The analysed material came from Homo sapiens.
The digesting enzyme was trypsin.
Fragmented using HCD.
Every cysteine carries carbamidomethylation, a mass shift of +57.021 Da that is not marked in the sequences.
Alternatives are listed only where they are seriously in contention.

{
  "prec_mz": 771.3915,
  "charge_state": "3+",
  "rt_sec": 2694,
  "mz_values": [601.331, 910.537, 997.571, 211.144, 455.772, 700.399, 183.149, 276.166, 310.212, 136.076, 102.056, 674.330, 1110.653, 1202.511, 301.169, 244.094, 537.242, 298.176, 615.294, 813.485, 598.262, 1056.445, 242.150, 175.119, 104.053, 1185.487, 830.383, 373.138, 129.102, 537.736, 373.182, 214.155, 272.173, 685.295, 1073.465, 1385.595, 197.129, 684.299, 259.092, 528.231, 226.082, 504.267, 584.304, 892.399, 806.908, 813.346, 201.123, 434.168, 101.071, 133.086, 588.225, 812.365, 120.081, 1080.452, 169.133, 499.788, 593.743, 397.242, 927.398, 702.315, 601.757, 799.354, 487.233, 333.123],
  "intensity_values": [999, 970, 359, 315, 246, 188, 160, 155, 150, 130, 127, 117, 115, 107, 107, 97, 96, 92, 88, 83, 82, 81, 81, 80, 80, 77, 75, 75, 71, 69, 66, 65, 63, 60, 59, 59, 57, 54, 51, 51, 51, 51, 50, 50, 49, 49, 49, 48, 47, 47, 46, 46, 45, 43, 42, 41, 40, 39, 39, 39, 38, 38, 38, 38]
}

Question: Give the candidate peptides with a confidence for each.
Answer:
1. QLMNQSQNEELSPLVPVETR 0.99

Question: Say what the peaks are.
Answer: [(101.071, "a1"), (102.056, "immonium E"), (104.053, "immonium M"), (169.133, "int. VP-CO"), (175.119, "y1"), (183.149, "int. PL-CO"), (197.129, "int. VP"), (201.123, "int. LS"), (211.144, "int. PL"), (214.155, "a2"), (226.082, "int. NE-H2O"), (242.150, "b2"), (244.094, "int. NE"), (259.092, "int. EE"), (276.166, "y2"), (298.176, "int. LSP"), (301.169, "y5^2+"), (310.212, "int. PLV"), (373.138, "int. NEE"), (397.242, "int. SPLV"), (455.772, "y8^2+"), (487.233, "b4"), (584.304, "y5-NH3"), (598.262, "b5-NH3"), (601.331, "y5"), (615.294, "b5"), (685.295, "b6-NH3"), (700.399, "y6"), (812.365, "b7-H2O"), (813.485, "y7"), (830.383, "b7"), (910.537, "y8"), (927.398, "b8-NH3"), (997.571, "y9"), (1056.445, "b9-NH3"), (1073.465, "b9"), (1110.653, "y10"), (1185.487, "b10-NH3"), (1202.511, "b10"), (1385.595, "b12-NH3")]

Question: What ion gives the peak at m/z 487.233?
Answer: m/z: 487.233 | Ion: b4 | Description: the first 4 residues (QLMN), charge 1+